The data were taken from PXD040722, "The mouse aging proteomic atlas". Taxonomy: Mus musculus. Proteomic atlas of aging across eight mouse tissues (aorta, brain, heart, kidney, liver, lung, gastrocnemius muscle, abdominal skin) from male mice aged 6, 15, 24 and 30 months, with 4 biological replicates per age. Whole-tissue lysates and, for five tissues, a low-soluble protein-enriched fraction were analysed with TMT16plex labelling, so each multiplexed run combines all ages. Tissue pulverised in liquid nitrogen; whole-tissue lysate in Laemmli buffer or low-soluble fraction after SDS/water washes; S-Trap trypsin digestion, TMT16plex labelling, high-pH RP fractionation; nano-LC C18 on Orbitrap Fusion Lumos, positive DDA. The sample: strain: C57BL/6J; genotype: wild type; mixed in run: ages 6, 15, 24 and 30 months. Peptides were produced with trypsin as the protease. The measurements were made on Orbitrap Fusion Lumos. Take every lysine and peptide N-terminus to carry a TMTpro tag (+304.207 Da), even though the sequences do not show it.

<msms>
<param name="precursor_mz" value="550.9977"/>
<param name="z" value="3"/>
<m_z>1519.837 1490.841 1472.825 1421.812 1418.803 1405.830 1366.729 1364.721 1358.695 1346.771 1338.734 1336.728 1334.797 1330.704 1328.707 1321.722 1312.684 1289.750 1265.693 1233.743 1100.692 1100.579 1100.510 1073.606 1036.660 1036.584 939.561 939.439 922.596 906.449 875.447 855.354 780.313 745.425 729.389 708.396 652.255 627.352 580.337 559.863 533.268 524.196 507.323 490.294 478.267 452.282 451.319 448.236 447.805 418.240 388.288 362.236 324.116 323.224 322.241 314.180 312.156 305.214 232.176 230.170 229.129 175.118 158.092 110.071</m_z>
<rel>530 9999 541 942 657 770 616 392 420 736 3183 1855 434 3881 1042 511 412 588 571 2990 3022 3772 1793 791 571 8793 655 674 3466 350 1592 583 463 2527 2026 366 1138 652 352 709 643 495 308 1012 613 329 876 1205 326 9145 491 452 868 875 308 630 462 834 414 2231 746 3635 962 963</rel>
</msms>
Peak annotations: y1-NH3 (158.092) | y1 (175.118) | y2-NH3 (229.129) | whole tag (305.214) | internal-PVD (312.156) | b1 (362.236) | y4 (418.240) | b3 (490.294) | y5 (533.268) | b6²⁺ (559.863) | y7 (729.389) | b4 (922.596) | b7 (1233.743) | y10 (1289.750) | b8 (1334.797) | b9 (1405.830)
Proposed peptides:
- GGAKPVDTAAR: very high
Monoisotopic mass: 1649.9710 Da
Error: +0.2 ppm
Matched intensity: 31%
Bond coverage: 8 of 10
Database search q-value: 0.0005
Protein: Eukaryotic translation initiation factor 4B (Eif4b, Q8BGD9)
Location: 362-372
Protein's organism: Mus musculus
Precursor neutral mass: 1649.971 Da